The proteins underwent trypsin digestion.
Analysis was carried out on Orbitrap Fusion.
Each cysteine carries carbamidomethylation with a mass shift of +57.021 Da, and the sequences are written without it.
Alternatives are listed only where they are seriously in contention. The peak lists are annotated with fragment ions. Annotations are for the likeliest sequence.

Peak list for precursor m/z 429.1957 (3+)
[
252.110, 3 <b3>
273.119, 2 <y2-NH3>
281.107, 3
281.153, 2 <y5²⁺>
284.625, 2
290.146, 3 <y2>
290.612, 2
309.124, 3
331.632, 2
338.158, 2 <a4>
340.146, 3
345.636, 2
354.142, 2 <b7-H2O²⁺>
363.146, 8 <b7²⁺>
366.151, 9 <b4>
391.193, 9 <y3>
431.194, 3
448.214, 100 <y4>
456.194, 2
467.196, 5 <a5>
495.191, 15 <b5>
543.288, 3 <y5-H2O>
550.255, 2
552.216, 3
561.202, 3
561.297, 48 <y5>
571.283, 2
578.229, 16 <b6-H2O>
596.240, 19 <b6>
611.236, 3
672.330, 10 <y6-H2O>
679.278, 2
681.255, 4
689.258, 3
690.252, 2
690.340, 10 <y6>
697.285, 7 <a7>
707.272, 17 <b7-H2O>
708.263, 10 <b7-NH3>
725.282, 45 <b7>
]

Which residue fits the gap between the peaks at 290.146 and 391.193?
The match is threonine (T): gap 101.047, residue mass 101.048.

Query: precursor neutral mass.
1284.565 Da, calculated as (m/z − 1.00728) × 3.

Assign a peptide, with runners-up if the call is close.
GGHNETEIGTDR [high]

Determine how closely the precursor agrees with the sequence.
Error -3.3 ppm vs. calculated m/z 429.1971.

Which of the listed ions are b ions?
b3, b4, b5, b6 and b7.

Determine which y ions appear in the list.
y2, y3, y4, y5 and y6.